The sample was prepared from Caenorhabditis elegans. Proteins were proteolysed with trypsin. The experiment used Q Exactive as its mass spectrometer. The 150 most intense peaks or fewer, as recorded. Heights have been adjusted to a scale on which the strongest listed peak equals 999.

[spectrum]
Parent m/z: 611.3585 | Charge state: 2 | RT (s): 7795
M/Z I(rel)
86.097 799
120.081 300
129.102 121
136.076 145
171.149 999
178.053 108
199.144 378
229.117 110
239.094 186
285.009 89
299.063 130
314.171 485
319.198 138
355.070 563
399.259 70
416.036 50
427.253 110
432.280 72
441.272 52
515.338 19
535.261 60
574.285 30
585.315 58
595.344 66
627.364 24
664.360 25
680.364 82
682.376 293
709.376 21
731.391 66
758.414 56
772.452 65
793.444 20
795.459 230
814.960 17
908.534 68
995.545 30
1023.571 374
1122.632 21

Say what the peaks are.
319.198 is y3 | 432.280 is y4 | 595.344 is y5 | 682.376 is y6 | 795.459 is y7 | 908.534 is y8 | 1023.571 is y9 | 1122.632 is y10 | 199.144 is b2 | 314.171 is b3 | 427.253 is b4 | 627.364 is b6 | 129.102 is y1-H2O | 664.360 is y6-H2O | 171.149 is a2 | 399.259 is a4 | 229.117 is internal DL | 441.272 is internal VDLI | 86.097 is imm(L/I) | 136.076 is imm(Y)

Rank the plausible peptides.
VVDLISYIATK
Conf.: 99%

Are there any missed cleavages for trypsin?
None were missed.

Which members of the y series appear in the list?
y3, y4, y5, y6, y7, y8, y9 and y10.